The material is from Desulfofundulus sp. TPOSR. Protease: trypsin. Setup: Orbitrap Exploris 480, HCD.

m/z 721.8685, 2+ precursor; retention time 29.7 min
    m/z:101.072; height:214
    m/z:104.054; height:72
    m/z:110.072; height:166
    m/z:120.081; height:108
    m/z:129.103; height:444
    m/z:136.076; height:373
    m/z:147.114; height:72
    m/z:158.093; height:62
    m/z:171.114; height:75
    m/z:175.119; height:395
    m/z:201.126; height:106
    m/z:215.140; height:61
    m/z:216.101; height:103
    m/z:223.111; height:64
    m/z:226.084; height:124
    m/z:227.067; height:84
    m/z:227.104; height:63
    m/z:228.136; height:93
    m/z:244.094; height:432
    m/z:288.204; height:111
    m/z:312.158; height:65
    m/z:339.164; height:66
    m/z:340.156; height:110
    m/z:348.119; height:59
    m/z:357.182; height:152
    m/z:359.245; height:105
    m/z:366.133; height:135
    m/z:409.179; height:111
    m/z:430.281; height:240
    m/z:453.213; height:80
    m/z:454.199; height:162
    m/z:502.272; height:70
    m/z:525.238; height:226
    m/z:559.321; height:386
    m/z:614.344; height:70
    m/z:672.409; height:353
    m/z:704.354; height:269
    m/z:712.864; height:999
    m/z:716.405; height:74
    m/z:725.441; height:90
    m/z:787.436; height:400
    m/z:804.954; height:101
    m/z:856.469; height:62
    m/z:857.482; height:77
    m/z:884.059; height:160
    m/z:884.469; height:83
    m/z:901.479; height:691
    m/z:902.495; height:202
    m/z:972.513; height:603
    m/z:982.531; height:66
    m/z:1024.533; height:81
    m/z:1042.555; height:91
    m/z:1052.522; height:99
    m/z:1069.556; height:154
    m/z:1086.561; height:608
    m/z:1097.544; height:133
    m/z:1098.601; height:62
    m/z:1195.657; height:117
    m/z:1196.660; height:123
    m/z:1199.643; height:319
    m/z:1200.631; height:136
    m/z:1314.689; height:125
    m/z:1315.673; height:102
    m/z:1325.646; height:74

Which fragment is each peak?
y(1) (175.119), y(2) (288.204), y(3) (359.245), y(4) (430.281), y(5) (559.321), y(6) (672.409), y(7) (787.436), y(8) (901.479), y(9) (972.513), y(10) (1086.561), y(11) (1199.643), y(12) (1314.689), b(2) (244.094), b(3) (357.182), y(1)-NH3 (158.093), y(8)-NH3 (884.469), b(2)-H2O (226.084), b(2)-NH3 (227.067), b(3)-H2O (339.164), b(3)-NH3 (340.156), b(4)-H2O (453.213), b(4)-NH3 (454.199), b(5)-NH3 (525.238), a(1) (101.072), a(2) (216.101), p-H2O++ (712.864), internal LN (228.136)

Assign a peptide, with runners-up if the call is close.
QDLNANDIEAAIR
Estimated confidence: 0.99

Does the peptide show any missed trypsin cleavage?
There are none.

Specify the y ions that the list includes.
y1, y2, y3, y4, y5, y6, y7, y8, y9, y10, y11 and y12.

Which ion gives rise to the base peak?
You are looking at p-H2O++ at m/z 712.864, which corresponds to the whole peptide after loss of water.